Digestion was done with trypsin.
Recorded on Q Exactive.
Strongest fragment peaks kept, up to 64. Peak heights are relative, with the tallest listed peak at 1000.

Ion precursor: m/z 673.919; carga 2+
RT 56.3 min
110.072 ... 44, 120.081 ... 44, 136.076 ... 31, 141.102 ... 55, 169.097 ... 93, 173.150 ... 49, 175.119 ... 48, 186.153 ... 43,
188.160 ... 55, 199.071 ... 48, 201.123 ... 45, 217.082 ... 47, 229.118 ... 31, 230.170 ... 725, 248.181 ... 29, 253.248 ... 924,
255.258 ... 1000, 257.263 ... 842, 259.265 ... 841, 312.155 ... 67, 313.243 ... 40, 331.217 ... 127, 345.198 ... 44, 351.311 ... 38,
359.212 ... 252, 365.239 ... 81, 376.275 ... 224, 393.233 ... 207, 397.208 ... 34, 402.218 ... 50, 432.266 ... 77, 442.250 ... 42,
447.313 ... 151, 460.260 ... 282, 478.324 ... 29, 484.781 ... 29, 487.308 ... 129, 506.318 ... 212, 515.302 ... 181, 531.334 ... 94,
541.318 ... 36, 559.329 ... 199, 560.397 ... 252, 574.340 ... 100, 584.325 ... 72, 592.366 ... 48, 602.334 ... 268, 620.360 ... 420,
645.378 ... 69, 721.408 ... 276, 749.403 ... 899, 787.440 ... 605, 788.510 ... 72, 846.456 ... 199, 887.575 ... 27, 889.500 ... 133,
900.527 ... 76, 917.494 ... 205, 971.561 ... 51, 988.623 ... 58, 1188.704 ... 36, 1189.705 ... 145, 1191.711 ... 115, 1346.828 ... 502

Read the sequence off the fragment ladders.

Neutral mass 1345.823 Da (precursor m/z 673.919, 2+).

y series, read from the C-terminus, starting from water plus a proton (19.018):
y1 376.275: +357.257 = K(+229.16)
y2 447.313: +71.038 = A
y3 560.397: +113.084 = L/I
y5 788.510: +228.113 = a gap, perhaps D + L/I, or E + V, or M + P
y6 887.575: +99.065 = V
y7 988.623: +101.048 = T
Last y -> MH+ (whole peptide): 358.21 = E with the terminal +229.16

b series, reading in from the N-terminus, initial value a proton (1.007):
b1 359.212: +358.205 = E with the terminal +229.16
b2 460.260: +101.048 = T
b3 559.329: +99.069 = V
b5 787.440: +228.111 = a gap, perhaps D + L/I, or E + V, or M + P
b6 900.527: +113.087 = L/I
b7 971.561: +71.034 = A
Gap from the last b ion to MH+ - H2O: 357.26 = K(+229.16)

Together the steps give (tmt)-ETV[gap 228.111]LAK(tmt), with each open stretch written as its mass. Each L may be isoleucine.

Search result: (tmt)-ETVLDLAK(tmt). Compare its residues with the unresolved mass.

LD weighs 228.111, for the gap of 228.111.
Peptide mass: 1345.822 Da (calculated).

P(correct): 99%
Explained peaks: 230.170 cleaved tag; 331.217 a1+; 359.212 b1+; 376.275 y1+; 432.266 a2+; 442.250 b2-H2O+; 447.313 y2+; 460.260 b2+; 531.334 a3+; 541.318 b3-H2O+; 559.329 b3+; 560.397 y3+; 787.440 b5+; 788.510 y5+; 887.575 y6+; 900.527 b6+; 971.561 b7+; 988.623 y7+; 1346.828 p+